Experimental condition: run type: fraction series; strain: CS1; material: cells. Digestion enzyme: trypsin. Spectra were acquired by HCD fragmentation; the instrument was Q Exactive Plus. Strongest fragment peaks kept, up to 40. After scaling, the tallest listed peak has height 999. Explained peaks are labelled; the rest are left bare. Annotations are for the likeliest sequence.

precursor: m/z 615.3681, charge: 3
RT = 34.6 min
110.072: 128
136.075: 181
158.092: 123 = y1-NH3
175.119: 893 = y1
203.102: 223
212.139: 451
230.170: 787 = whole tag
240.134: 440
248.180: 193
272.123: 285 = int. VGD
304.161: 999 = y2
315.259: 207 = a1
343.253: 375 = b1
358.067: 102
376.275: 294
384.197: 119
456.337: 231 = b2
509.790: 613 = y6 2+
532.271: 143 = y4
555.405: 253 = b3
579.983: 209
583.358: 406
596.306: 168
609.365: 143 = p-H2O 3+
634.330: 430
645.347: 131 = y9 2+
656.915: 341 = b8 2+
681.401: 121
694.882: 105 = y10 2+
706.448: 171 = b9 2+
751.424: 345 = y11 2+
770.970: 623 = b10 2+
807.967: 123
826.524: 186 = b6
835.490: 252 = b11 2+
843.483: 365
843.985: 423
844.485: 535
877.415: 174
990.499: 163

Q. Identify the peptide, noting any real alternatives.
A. (tmt)-ILVVGDK(tmt)EVEER [0.99]

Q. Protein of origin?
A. Threonine--tRNA ligase (thrS, A0ABX6NJM7), residues 591 to 602.

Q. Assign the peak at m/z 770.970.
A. The signal at m/z 770.970 corresponds to b10 2+, namely the first 10 residues (ILVVGDKEVE), charge 2+.

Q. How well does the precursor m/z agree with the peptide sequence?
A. Calculated m/z 615.3680 implies an error of +0.2 ppm.